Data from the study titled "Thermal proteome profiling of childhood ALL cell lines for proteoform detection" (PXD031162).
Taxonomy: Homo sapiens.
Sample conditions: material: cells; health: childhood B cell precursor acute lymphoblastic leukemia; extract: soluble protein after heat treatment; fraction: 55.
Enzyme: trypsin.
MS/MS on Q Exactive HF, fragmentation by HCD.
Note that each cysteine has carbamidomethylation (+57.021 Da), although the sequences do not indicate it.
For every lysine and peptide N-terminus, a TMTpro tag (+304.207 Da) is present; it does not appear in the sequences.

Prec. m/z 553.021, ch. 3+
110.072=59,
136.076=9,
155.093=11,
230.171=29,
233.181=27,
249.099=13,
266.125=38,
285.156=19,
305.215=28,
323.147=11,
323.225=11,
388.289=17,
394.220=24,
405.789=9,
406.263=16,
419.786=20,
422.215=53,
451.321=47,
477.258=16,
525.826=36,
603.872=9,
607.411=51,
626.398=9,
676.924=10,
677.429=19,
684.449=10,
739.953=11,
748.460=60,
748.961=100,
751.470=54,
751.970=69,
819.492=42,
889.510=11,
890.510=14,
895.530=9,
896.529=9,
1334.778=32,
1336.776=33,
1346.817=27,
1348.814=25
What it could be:
1) TKPDGVK [highly likely, 95%]
Mods: only the fixed ones | Molecular formula: C56[13C]21H132N12[15N]6O20 | Explained intensity: 24% | Bonds covered: 4 of 6 | Cleavage: one end was not made by the enzyme
Annotated peaks:
110.072=59 none,
136.076=9 none,
155.093=11 none,
230.171=29 none,
233.181=27 none,
249.099=13 none,
266.125=38 none,
285.156=19 none,
305.215=28 intact tag,
323.147=11 none,
323.225=11 none,
388.289=17 none,
394.220=24 none,
405.789=9 none,
406.263=16 b1,
419.786=20 b2++,
422.215=53 none,
451.321=47 y1,
477.258=16 none,
525.826=36 b4++,
603.872=9 b6++,
607.411=51 y3,
626.398=9 y6++,
676.924=10 none,
677.429=19 none,
684.449=10 none,
739.953=11 none,
748.460=60 none,
748.961=100 none,
751.470=54 none,
751.970=69 none,
819.492=42 y5,
889.510=11 none,
890.510=14 none,
895.530=9 none,
896.529=9 none,
1334.778=32 none,
1336.776=33 none,
1346.817=27 none,
1348.814=25 none